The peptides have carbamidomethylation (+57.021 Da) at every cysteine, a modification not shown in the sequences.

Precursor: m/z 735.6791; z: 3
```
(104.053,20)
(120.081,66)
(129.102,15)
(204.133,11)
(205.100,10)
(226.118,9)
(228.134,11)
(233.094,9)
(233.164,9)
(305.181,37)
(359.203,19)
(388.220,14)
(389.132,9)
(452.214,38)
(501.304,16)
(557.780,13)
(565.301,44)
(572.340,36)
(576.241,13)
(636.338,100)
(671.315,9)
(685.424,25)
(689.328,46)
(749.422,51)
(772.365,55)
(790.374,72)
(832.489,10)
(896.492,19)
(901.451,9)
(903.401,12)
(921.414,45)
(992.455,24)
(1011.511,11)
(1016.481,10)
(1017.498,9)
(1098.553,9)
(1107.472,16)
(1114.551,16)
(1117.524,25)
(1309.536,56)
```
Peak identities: 204.133 y2; 305.181 y3; 452.214 y4; 565.301 y5; 636.338 y6; 749.422 y7; 896.492 y8; 1011.511 y9; 1098.553 y10; 576.241 b5; 689.328 b6; 790.374 b7; 921.414 b8; 992.455 b9; 1107.472 b10; 1309.536 b12; 129.102 y1-18; 388.220 y4-64; 501.304 y5-64; 572.340 y6-64; 685.424 y7-64; 832.489 y8-64; 671.315 b6-18; 772.365 b7-18; 903.401 b8-18; 205.100 internal TM-28; 233.094 internal TM; 389.132 internal ADSD; 104.053 immonium M; 120.081 immonium F
Top candidate: KADCTITMADSDFLALM(+15.99)TGK
Certainty: high
Not ruled out: -
PTMs: oxidation on M17 | Calculated mass: 2204.0163 Da | Error: -0.4 ppm | Cleavages seen: 14 of 19 | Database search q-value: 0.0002 | Neutral mass: 2204.015 Da | Order taken from the database: K1-T5, G19-K20

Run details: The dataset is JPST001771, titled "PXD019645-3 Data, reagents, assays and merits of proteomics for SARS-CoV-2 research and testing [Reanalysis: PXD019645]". Sample conditions: material: cells. Proteolysis: trypsin. These spectra were measured on Orbitrap Fusion Lumos.